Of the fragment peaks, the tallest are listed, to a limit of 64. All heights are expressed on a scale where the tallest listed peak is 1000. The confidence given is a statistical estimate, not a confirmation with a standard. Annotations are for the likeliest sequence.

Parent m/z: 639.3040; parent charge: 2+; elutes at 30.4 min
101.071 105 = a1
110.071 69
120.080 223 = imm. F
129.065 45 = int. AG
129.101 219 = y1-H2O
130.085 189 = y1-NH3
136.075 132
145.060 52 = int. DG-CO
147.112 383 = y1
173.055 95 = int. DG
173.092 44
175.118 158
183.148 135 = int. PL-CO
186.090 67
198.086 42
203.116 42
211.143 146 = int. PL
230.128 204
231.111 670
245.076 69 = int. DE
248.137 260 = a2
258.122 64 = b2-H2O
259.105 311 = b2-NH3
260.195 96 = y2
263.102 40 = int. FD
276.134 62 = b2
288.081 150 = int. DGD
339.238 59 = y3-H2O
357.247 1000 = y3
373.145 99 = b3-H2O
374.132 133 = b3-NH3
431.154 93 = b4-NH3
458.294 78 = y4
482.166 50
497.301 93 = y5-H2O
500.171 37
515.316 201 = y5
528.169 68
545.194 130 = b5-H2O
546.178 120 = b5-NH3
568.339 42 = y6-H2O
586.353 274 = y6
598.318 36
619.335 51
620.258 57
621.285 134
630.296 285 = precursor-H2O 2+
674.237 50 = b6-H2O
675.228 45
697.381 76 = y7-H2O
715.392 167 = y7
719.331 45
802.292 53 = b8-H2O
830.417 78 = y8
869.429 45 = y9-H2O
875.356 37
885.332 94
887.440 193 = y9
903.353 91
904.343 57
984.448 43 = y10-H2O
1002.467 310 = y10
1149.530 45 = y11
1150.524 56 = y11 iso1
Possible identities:
- QFDGDEAGTPLK [near certain, 99%]
Modified residues: none
Molecular formula: C55H84N14O21
Theoretical neutral mass: 1276.5935 Da
Explained intensity: 74%
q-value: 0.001

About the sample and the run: Cleavage enzyme: trypsin. The instrument in this experiment was Q Exactive HF-X.